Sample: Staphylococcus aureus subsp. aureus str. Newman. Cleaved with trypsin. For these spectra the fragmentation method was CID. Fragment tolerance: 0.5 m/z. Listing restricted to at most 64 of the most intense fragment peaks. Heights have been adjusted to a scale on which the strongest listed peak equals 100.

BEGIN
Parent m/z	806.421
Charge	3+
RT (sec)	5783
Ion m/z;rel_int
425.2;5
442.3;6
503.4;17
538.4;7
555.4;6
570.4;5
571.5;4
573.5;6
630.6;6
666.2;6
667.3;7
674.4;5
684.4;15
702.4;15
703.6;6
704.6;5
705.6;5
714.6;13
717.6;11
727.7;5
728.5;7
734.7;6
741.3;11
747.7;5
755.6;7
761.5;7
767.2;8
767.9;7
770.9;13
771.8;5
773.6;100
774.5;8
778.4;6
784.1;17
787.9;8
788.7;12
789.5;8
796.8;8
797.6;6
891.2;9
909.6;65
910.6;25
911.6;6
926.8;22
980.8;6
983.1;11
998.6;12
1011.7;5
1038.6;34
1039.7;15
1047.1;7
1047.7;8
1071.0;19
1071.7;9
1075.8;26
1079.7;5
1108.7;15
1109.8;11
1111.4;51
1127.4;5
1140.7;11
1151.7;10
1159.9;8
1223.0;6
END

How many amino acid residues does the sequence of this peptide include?
Peptide length = 23 residues.

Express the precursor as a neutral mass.
The neutral mass is 2416.241 Da, from (m/z − 1.00728) × 3.

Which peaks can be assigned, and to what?
y(9) (1011.7), y(13) 2+ (784.1), y(15) 2+ +VD (891.2), y(16) 2+ +A (926.8), y(17) 2+ +L (983.1), y(19) 2+ +GA (1047.1), y(20) 2+ +G (1075.8), y(20) 3+ (717.6), y(21) 2+ +A (1111.4), y(21) 3+ (741.3), y(22) 2+ +P (1159.9), y(22) 3+ (773.6), b(13) 2+ (630.6), b(15) 2+ +FS (747.7), b(21) 2+ (1079.7), b(21)-NH3 2+ or b(21)-H2O 2+ (1071.0)

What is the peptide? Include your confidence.
VPAGGALAVDRHDFSGYITETLK (high, 99%)

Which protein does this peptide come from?
Methylenetetrahydrofolate--tRNA-(uracil-5-)-methyltransferase TrmFO (trmFO, A6QGF1), residues 88 to 110.